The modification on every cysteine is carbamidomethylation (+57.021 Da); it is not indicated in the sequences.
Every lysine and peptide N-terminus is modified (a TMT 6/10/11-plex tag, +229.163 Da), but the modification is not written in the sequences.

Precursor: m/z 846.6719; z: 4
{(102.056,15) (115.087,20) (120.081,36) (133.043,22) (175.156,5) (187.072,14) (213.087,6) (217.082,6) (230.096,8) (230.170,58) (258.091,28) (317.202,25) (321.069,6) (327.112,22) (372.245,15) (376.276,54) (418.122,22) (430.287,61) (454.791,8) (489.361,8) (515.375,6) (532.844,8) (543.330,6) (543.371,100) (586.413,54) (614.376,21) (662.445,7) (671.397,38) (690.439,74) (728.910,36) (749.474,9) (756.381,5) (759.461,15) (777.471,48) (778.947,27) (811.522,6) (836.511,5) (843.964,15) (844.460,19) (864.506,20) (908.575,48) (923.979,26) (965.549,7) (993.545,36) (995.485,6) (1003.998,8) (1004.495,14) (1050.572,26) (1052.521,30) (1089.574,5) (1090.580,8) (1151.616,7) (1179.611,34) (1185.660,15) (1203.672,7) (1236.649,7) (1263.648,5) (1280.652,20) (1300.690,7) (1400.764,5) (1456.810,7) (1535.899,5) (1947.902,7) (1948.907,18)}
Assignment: SLLFSSEGETPCCMVDNYRPPQPLK 0.99
Formula: C142[13C]8H237N35[15N]2O45S3; Calculated monoisotopic mass: 3382.6766 Da; Error: -5.3 ppm; Explained intensity: 85%; Cleavages seen: 22 of 24; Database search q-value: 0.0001; Protein: Carbonic anhydrase (cahz, Q92051); Protein positions: 227-251; Neutral mass: 3382.658 Da; Stretches of unproven order: M14-V15, P21-Q22
Ion assignments: [(376.276, "y1 +K"), (489.361, "y2 +L"), (586.413, "y3 +P"), (811.522, "y5 +PQ"), (908.575, "y6 +P"), (454.791, "y6++"), (532.844, "y7++ +R"), (614.376, "y8++ +Y"), (671.397, "y9++ +N"), (1456.810, "y10 +D"), (728.910, "y10++"), (843.964, "y12++ +MV"), (923.979, "y13++ +C"), (1003.998, "y14++ +C"), (1052.521, "y15++ +P"), (317.202, "b1 +S"), (430.287, "b2 +L"), (543.371, "b3 +L"), (690.439, "b4 +F"), (777.471, "b5 +S"), (864.506, "b6 +S"), (993.545, "b7 +E"), (1050.572, "b8 +G"), (1179.611, "b9 +E"), (1280.652, "b10 +T"), (995.485, "y14-NH3++"), (759.461, "b5-H2O"), (515.375, "a3"), (662.445, "a4"), (749.474, "a5"), (836.511, "a6"), (965.549, "a7"), (1151.616, "a9"), (187.072, "int(EG)"), (217.082, "int(SE)"), (230.096, "int(PC-CO)"), (258.091, "int(PC)"), (321.069, "int(CC)"), (418.122, "int(PCC)"), (102.056, "imm E"), (120.081, "imm F"), (133.043, "imm C(cam)"), (230.170, "cleaved tag"), (844.460, "y12++ 13C"), (1004.495, "y14++ 13C")]

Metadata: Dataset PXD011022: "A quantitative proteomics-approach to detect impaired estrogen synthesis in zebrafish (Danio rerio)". The sample is from Danio rerio. Conditions of this sample: material: liver; time: 21 days exposure. For digestion, trypsin was used. Measurements were performed with Q Exactive as the instrument.